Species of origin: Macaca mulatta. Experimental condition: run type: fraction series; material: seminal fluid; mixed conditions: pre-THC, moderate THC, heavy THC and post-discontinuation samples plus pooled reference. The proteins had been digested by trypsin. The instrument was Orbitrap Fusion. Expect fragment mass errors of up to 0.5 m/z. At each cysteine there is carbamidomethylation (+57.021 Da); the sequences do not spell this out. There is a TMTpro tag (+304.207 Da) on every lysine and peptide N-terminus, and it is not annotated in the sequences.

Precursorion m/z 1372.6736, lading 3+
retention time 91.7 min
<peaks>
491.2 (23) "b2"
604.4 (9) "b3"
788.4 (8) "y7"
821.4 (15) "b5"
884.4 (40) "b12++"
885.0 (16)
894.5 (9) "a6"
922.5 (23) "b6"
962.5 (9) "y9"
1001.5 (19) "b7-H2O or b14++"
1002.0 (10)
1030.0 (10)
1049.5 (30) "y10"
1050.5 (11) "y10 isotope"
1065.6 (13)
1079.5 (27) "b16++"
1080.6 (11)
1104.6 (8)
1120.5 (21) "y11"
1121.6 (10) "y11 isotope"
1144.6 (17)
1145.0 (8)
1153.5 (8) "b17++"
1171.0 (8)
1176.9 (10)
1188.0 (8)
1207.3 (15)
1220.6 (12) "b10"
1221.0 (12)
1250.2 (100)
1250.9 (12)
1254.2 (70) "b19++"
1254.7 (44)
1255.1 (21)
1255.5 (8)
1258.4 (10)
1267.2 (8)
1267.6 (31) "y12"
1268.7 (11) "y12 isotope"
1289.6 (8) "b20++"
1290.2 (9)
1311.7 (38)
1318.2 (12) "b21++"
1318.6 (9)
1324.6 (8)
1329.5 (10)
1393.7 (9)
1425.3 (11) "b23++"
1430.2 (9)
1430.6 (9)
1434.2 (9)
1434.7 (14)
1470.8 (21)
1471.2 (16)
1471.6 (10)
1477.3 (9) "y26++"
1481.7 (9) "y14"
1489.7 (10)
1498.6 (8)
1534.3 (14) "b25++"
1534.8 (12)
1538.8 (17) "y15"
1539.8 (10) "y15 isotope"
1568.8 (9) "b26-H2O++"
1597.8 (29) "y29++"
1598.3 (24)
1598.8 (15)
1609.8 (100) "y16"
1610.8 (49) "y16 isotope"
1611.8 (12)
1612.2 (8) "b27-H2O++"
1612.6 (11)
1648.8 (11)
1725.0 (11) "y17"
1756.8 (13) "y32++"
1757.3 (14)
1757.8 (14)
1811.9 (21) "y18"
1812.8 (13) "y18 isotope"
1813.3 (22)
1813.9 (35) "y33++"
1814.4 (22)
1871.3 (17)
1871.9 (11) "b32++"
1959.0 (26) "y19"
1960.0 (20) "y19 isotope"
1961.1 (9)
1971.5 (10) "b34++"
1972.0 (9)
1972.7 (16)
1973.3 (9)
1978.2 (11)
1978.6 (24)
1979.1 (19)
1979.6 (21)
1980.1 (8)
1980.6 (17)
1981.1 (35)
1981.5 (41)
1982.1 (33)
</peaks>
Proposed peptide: ADIGCTPGSGKDYAGVFSDAGLTFASSSGQQTAQR (confident)
Modifications: only the fixed ones; Calculated monoisotopic mass: 4115.0151 Da; Error: -3.9 ppm; Explained intensity: 46%; Bonds covered: 20 of 34; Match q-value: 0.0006; Precursor neutral mass: 4114.999 Da; Order taken from the database: A1-D2, G4-C5, P7-S9, K11-D12, Y13-V16, L22-T23, G29-T32, A33-Q34